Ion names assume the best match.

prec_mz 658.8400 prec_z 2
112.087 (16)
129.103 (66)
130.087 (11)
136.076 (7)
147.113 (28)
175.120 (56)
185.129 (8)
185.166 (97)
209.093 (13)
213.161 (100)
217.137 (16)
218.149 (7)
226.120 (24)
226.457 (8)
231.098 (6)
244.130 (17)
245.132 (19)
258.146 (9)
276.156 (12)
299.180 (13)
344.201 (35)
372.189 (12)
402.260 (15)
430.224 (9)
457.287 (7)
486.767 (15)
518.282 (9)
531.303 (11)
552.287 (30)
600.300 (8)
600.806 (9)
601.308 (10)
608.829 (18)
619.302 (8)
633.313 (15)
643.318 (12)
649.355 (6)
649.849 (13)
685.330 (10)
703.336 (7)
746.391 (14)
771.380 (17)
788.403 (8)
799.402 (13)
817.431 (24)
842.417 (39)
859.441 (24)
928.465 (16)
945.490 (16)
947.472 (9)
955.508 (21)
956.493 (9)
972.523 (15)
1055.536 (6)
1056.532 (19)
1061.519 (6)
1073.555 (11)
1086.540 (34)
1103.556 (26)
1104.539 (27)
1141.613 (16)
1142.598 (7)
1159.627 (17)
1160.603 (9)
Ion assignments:
- 147.113: y1 +K
- 276.156: y2 +E
- 518.282: y4 +EL
- 633.313: y5 +D
- 746.391: y6 +L
- 817.431: y7 +A
- 945.490: y8 +Q
- 1073.555: y9 +Q
- 244.130: b2 +DK
- 372.189: b3 +Q
- 799.402: b7
- 129.103: y1-H2O
- 130.087: y1-NH3
- 258.146: y2-H2O
- 928.465: y8-NH3
- 1055.536: y9-H2O
- 1056.532: y9-NH3
- 226.120: b2-H2O
Best hit: DKQQALDELEK
Est. probability: 0.99
Could also be: n/a
Modified residues: none; Precursor mass error: +2.6 ppm; Explained intensity: 27%; Neutral mass: 1315.665 Da
Likely co-fragmented peptide: VIMLAQEEARR, charge 2, m/z 658.36; its peaks: y1 175.120, b2 213.161, b3 344.201, y3 402.260, b4 457.287, y4 531.303, y6 788.403, y7 859.441, y8 972.523, b10 1141.613

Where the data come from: The protein sample was treated with trypsin for digestion. Fragmentation type: HCD.